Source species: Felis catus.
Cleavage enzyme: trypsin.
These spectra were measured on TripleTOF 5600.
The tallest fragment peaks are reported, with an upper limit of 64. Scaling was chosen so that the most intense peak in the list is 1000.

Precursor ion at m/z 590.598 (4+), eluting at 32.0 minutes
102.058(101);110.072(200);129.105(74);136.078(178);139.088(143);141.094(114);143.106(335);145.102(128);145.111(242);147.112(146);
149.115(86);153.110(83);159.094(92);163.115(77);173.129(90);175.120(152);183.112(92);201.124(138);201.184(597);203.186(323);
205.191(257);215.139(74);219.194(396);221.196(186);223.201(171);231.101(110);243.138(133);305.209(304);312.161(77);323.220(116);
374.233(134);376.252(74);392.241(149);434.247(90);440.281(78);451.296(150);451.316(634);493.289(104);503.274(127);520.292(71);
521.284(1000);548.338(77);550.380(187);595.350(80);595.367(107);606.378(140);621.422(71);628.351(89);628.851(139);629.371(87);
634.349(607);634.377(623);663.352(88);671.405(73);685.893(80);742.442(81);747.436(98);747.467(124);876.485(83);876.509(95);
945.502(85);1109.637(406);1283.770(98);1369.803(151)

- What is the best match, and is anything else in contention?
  {"[iTRAQ8plex]-SELLESLDK[iTRAQ8plex]DAVK[iTRAQ8plex]": "99%"}

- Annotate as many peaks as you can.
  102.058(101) [unassigned];110.072(200) [unassigned];129.105(74) [unassigned];136.078(178) [unassigned];139.088(143) [unassigned];141.094(114) [unassigned];143.106(335) [unassigned];145.102(128) [unassigned];145.111(242) [unassigned];147.112(146) [unassigned];
149.115(86) [unassigned];153.110(83) [unassigned];159.094(92) [unassigned];163.115(77) [unassigned];173.129(90) [unassigned];175.120(152) [unassigned];183.112(92) [unassigned];201.124(138) [unassigned];201.184(597) [unassigned];203.186(323) [unassigned];
205.191(257) [unassigned];215.139(74) [unassigned];219.194(396) [unassigned];221.196(186) [unassigned];223.201(171) [unassigned];231.101(110) [unassigned];243.138(133) [unassigned];305.209(304) [whole tag];312.161(77) [unassigned];323.220(116) [unassigned];
374.233(134) [unassigned];376.252(74) [unassigned];392.241(149) [b1];434.247(90) [unassigned];440.281(78) [unassigned];451.296(150) [unassigned];451.316(634) [y1];493.289(104) [a2];503.274(127) [b2-H2O];520.292(71) [unassigned];
521.284(1000) [b2];548.338(77) [unassigned];550.380(187) [y2];595.350(80) [unassigned];595.367(107) [unassigned];606.378(140) [a3];621.422(71) [y3];628.351(89) [unassigned];628.851(139) [unassigned];629.371(87) [unassigned];
634.349(607) [unassigned];634.377(623) [b3];663.352(88) [unassigned];671.405(73) [unassigned];685.893(80) [unassigned];742.442(81) [y8++];747.436(98) [unassigned];747.467(124) [b4];876.485(83) [unassigned];876.509(95) [b5];
945.502(85) [b6-H2O];1109.637(406) [unassigned];1283.770(98) [y6];1369.803(151) [unassigned]

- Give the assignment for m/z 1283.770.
  The signal at m/z 1283.770 corresponds to y6, namely the last 6 residues (DKDAVK), charge 1+.

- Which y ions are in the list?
  y1, y2, y3, y6 and y8.

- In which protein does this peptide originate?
  Pregnancy zone protein-like (PZP, A0ABI7YCX2), residues 1172 to 1184.